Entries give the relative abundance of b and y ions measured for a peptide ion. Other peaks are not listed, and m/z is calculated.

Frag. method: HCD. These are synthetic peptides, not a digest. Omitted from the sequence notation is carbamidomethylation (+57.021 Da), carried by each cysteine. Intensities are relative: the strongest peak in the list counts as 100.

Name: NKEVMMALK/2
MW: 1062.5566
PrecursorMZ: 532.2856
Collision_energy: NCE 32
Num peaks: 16
147.113 46 y1
243.145 20 b2
260.197 24 y2
331.234 19 y3
372.188 21 b3
462.274 14 y4
471.256 7 b4
475.264 26 y8 2+
593.315 31 y5
602.297 6 b5
692.383 64 y6
733.337 6 b6
804.374 14 b7
821.426 100 y7
917.458 5 b8
949.521 3 y8

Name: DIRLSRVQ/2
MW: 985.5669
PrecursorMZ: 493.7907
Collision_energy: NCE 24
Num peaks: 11
147.076 6 y1
229.118 1 b2
246.145 1 y2
371.222 2 b6 2+
379.735 2 y6 2+
385.219 1 b3
420.756 2 b7 2+
436.277 100 y7 2+
489.278 1 y4
602.362 2 y5
741.437 1 b6

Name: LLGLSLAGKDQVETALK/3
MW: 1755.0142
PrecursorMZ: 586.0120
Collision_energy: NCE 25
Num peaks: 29
147.113 1 y1
227.175 14 b2
260.197 1 y2
284.197 6 b3
331.234 1 y3
397.281 2 b4
432.282 1 y4
484.313 1 b5
484.792 1 b10 2+
516.290 1 y9 2+
544.801 3 y10 2+
548.822 1 b11 2+
561.324 1 y5
580.320 6 y11 2+
597.397 1 b6
636.862 7 y12 2+
660.393 1 y6
668.434 1 b7
680.378 26 y13 2+
736.920 5 y14 2+
748.920 1 b15 2+
765.430 100 y15 2+
788.451 1 y7
821.972 15 y16 2+
903.478 1 y8
1031.573 1 y9
1088.595 1 y10
1096.636 1 b11
1159.632 1 y11

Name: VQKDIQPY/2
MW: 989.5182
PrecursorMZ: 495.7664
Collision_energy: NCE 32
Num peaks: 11
182.081 11 y1
228.134 11 b2
279.134 100 y2
356.229 1 b3
356.703 1 b6 2+
407.193 1 y3
471.256 9 b4
584.340 8 b5
712.399 12 b6
763.398 9 y6
891.457 3 y7

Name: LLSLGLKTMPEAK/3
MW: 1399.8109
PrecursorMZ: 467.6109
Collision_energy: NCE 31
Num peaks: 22
147.113 16 y1
218.150 36 y2
222.626 1 y4 2+
227.175 16 b2
314.207 3 b3
347.193 1 y3
402.718 5 y7 2+
444.245 28 y4
459.260 2 y8 2+
484.313 2 b5
487.771 20 y9 2+
544.313 15 y10 2+
575.286 8 y5
587.829 100 y11 2+
627.860 1 b12 2+
644.371 46 y12 2+
676.333 22 y6
804.428 17 y7
917.512 3 y8
974.534 16 y9
1087.618 2 y10
1174.650 1 y11

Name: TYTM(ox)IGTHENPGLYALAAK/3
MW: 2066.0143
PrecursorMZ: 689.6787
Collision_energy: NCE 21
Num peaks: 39
147.113 1 y1
218.150 1 y2
265.118 30 b2
289.187 2 y3
366.166 5 b3
402.271 1 y4
452.269 20 y9 2+
461.210 1 b8 2+
473.308 3 y5
509.290 2 y10 2+
513.201 4 b4
525.732 2 b9 2+
582.753 15 b10 2+
626.285 5 b5
631.280 1 b11 2+
636.372 10 y6
642.341 4 y12 2+
659.790 6 b12 2+
692.865 4 y13 2+
716.332 6 b13 2+
721.375 30 y14 2+
749.456 3 y7
777.917 14 y15 2+
784.355 1 b7
797.864 1 b14 2+
806.477 3 y8
833.383 1 b15 2+
851.435 18 y16 2+
889.925 1 b16 2+
901.959 100 y17 2+
903.530 14 y9
921.413 1 b8
925.443 1 b17 2+
960.962 1 b18 2+
983.491 3 y18 2+
1017.573 2 y10
1050.456 1 b9
1146.615 1 y11
1164.499 7 b10

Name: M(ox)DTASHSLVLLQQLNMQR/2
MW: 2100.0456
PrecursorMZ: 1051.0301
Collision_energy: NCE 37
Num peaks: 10
175.119 55 y1
263.070 51 b2
661.345 37 y5
789.404 30 y6
917.462 58 y7
1030.546 63 y8
1143.630 100 y9
1242.699 41 y10
1355.783 37 y11
1442.815 60 y12

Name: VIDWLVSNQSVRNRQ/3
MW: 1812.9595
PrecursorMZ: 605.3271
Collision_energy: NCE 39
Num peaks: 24
147.076 21 y1
213.160 47 b2
303.178 7 y2
328.187 39 b3
336.699 1 y5 2+
380.215 5 y6 2+
417.220 13 y3
444.244 5 y7 2+
501.265 12 y8 2+
514.266 11 b4
544.781 54 y9 2+
573.322 3 y4
594.316 81 y10 2+
627.350 3 b5
650.858 69 y11 2+
699.380 3 b12 2+
743.897 100 y12 2+
759.422 2 y6
801.411 86 y13 2+
857.953 11 y14 2+
887.481 3 y7
1001.523 3 y8
1088.556 6 y9
1187.624 4 y10

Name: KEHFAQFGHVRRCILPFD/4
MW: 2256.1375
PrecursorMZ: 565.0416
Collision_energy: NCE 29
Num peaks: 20
134.045 96 y1
271.640 8 b4 2+
281.113 7 y2
307.158 18 b5 2+
371.188 11 b6 2+
378.166 22 y3
395.204 24 b3
542.272 7 b4
589.639 8 b14 3+
613.309 7 b5
621.654 45 y15 3+
627.334 100 b15 3+
659.684 14 b16 3+
667.341 13 y16 3+
685.362 24 y11 2+
708.707 60 b17 3+
758.896 52 y12 2+
822.925 43 y13 2+
858.444 16 y14 2+
940.497 8 b15 2+

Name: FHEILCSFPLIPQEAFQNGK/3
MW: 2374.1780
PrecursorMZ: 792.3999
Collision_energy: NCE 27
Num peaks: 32
147.113 1 y1
204.134 2 y2
285.135 3 b2
318.177 4 y3
400.692 1 b6 2+
414.177 3 b3
444.208 2 b7 2+
446.236 4 y4
461.225 1 y8 2+
509.751 99 y9 2+
517.742 6 b8 2+
527.261 5 b4
566.268 22 b9 2+
593.304 6 y5
622.810 6 b10 2+
640.345 6 b5
664.341 8 y6
671.362 9 y12 2+
679.352 2 b11 2+
744.896 1 y13 2+
793.384 14 y7
800.376 5 b6
856.429 1 b14 2+
887.408 8 b7
921.442 5 y8
1018.495 100 y9
1034.476 27 b8
1114.562 1 y19 2+
1131.579 6 y10
1244.613 22 b10
1341.716 5 y12
1357.697 14 b11

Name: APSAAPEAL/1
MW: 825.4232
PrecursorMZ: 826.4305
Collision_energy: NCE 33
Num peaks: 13
132.102 4 y1
169.097 13 b2
203.139 4 y2
256.129 29 b3
327.166 73 b4
332.182 6 y3
398.203 41 b5
429.234 100 y4
495.256 3 b6
500.271 13 y5
624.299 8 b7
695.336 7 b8
755.393 3 y8

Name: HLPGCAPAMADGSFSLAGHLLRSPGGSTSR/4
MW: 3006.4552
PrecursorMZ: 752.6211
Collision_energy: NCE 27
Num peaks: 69
175.119 2 y1
251.150 82 b2
283.131 1 b5 2+
318.650 5 b6 2+
367.176 12 b7 2+
402.695 17 b8 2+
405.224 1 b4
423.234 1 y12 3+
442.241 1 y13 3+
452.733 1 y9 2+
465.920 2 y14 3+
468.215 9 b9 2+
503.615 2 y15 3+
503.733 7 b10 2+
509.275 1 y10 2+
532.625 4 y16 3+
561.247 2 b11 2+
564.274 1 y6
565.255 5 b5
565.817 3 y11 2+
581.648 6 y17 3+
589.758 4 b12 2+
610.659 3 y18 3+
629.666 6 y19 3+
633.274 4 b13 2+
634.347 5 y12 2+
636.292 29 b6
661.326 3 y7
662.858 20 y13 2+
668.008 7 y20 3+
691.687 8 y21 3+
698.376 29 y14 2+
706.808 1 b14 2+
733.345 1 b7
735.367 7 y22 3+
748.358 14 y8
750.324 3 b15 2+
754.042 2 b22 3+
754.918 18 y15 2+
791.397 16 y24 3+
798.434 45 y16 2+
804.382 35 b8
806.866 1 b16 2+
815.076 3 y25 3+
815.404 3 b24 3+
842.385 1 b17 2+
868.420 1 y26 3+
871.968 23 y17 2+
887.427 1 y27 3+
915.484 14 y18 2+
919.778 100 y28 3+
935.423 11 b9
943.995 31 y19 2+
957.473 2 y29 3+
995.967 1 b20 2+
1001.509 38 y20 2+
1006.460 4 b10
1037.027 32 y21 2+
1102.547 12 y22 2+
1121.487 2 b11
1138.066 5 y23 2+
1178.508 1 b12
1186.592 22 y24 2+
1222.111 2 y25 2+
1222.602 4 b24 2+
1265.540 3 b13
1330.637 1 y27 2+
1412.609 1 b14
1499.641 1 b15

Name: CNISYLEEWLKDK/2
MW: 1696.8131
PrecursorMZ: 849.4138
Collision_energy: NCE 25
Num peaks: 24
147.113 13 y1
262.140 29 y2
275.081 98 b2
388.165 61 b3
390.235 24 y3
475.197 22 b4
503.319 18 y4
638.260 6 b5
689.398 20 y5
712.377 20 y11 2+
751.344 8 b6
769.398 8 y12 2+
776.361 2 b12 2+
818.441 22 y6
880.387 3 b7
947.483 35 y7
1009.430 9 b8
1060.567 47 y8
1195.509 7 b9
1223.631 39 y9
1308.593 10 b10
1310.663 100 y10
1423.747 26 y11
1551.715 4 b12